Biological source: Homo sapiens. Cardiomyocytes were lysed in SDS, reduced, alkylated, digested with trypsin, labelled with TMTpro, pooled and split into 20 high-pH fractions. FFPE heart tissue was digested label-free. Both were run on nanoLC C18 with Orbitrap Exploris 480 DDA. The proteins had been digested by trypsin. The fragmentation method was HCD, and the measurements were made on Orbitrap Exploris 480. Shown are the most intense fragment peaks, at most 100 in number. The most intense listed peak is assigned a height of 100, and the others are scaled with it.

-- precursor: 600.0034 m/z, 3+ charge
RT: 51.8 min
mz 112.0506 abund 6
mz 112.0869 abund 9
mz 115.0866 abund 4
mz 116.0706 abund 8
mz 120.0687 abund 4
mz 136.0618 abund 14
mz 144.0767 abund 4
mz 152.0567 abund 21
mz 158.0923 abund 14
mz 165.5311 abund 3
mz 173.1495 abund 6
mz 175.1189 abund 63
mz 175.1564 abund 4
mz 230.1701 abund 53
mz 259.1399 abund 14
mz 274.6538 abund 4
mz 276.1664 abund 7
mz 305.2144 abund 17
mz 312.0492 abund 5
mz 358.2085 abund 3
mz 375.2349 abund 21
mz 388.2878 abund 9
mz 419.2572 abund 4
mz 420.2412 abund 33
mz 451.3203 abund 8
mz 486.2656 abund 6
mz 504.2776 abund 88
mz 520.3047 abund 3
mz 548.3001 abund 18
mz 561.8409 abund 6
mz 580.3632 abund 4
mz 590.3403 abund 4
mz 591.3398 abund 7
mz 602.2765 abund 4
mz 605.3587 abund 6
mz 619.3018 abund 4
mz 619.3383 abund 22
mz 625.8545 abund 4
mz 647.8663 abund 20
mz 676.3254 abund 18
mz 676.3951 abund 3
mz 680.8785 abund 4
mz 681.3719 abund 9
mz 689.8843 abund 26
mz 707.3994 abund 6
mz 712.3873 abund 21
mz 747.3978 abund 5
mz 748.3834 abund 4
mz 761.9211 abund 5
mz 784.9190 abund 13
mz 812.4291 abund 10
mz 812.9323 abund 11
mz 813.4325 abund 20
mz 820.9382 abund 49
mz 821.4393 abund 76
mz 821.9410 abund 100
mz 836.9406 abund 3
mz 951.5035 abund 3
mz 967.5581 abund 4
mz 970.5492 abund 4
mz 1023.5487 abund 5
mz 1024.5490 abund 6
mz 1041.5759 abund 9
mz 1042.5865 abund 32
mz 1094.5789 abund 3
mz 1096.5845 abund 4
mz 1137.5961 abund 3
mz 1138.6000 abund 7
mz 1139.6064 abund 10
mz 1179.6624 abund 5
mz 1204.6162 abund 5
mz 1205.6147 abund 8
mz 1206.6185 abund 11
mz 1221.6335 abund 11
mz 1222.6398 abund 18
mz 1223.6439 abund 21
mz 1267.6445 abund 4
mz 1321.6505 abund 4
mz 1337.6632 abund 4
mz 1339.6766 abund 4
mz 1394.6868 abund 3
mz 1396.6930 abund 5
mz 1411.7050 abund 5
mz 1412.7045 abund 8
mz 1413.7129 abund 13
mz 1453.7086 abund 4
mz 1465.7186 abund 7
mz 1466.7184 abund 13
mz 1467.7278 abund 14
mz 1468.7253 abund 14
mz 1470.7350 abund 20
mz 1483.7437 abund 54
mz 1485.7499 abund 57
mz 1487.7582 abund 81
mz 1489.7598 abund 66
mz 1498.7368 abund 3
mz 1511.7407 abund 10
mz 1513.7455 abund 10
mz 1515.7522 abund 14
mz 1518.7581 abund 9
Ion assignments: [(112.0869, "imm. R-NH3"), (158.0923, "y1-NH3+"), (175.1189, "y1+"), (259.1399, "y2-NH3+"), (276.1664, "y2+"), (305.2144, "cleaved tag"), (358.2085, "y3-NH3+"), (375.2349, "y3+"), (420.2412, "b1+"), (486.2656, "y4-H2O+"), (504.2776, "y4+"), (520.3047, "a2+"), (548.3001, "b2+"), (561.8409, "b5++"), (590.3403, "y8++"), (591.3398, "a3+"), (602.2765, "y5-NH3+"), (605.3587, "internal K(+304.21)GD"), (619.3018, "y5+"), (619.3383, "b3+"), (625.8545, "y9++"), (647.8663, "b7++"), (676.3254, "y6+"), (676.3951, "internal AK(+304.21)GD"), (680.8785, "y10-H2O++"), (681.3719, "y10-NH3++"), (689.8843, "y10++"), (712.3873, "b8++"), (761.9211, "b9++"), (1179.6624, "y8+")]
Plausible peptides:
- (+304.21)-DQAAK(+304.21)GDEVTR	99%
PTMs: a TMTpro tag on the N-terminus and a TMTpro tag on K5 | Chemical formula: C63[13C]14H130N18[15N]4O26 | Calculated mass: 1796.9878 Da | Mass error: +0.3 ppm | Intensity explained: 31% | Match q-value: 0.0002 | Source protein: Polyadenylate-binding protein-interacting protein 1 (PAIP1, Q9H074) | Protein positions: 254-264 | Precursor neutral mass: 1796.988 Da